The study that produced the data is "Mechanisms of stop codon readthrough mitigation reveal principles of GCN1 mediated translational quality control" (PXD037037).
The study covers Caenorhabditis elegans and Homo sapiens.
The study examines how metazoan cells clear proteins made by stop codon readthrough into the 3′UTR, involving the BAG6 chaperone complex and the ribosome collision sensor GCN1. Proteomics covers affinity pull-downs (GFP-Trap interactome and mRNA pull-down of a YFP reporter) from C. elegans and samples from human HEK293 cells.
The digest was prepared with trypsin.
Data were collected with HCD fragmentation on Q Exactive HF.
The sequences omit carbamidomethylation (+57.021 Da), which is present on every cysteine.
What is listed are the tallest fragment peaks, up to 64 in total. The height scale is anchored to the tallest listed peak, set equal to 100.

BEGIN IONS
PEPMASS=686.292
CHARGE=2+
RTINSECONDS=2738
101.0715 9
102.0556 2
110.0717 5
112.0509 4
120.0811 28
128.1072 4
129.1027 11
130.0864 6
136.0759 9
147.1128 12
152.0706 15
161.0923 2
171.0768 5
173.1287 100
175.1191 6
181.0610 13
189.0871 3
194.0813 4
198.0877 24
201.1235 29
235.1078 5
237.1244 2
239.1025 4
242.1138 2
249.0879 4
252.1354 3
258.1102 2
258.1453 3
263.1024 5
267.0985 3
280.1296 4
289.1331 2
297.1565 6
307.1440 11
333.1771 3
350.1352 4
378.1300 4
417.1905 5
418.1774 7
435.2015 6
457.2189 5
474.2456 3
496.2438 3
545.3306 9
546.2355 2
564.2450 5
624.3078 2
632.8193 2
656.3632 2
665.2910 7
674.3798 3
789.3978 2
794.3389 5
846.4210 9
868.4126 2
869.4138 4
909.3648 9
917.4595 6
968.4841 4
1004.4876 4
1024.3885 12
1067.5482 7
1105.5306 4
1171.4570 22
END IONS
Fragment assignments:
- 147.1128: y1 +K
- 307.1440: y2 +C
- 435.2015: y3 +Q
- 564.2450: y4 +E
- 665.2910: y5 +T
- 794.3389: y6 +E
- 909.3648: y7 +D
- 1024.3885: y8 +D
- 1171.4570: y9 +F
- 201.1235: b2 +TV
- 129.1027: y1-18
- 130.0864: y1-17
- 289.1331: y2-18
- 417.1905: y3-18
- 418.1774: y3-17
- 546.2355: y4-18
- 173.1287: a2
- 235.1078: internal-FD-28
- 258.1102: internal-EQ
- 263.1024: internal-FD
- 378.1300: internal-FDD
- 101.0715: Imm-Q
- 102.0556: Imm-E
- 120.0811: Imm-F
Peptide: TVFDDETEQCK, firm
Elemental formula: C56H86N14O24S
Monoisotopic mass: 1370.5660 Da
Share of listed intensity explained: 60%
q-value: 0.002
Measured neutral mass: 1370.569 Da
Order not shown by the fragments: T1-V2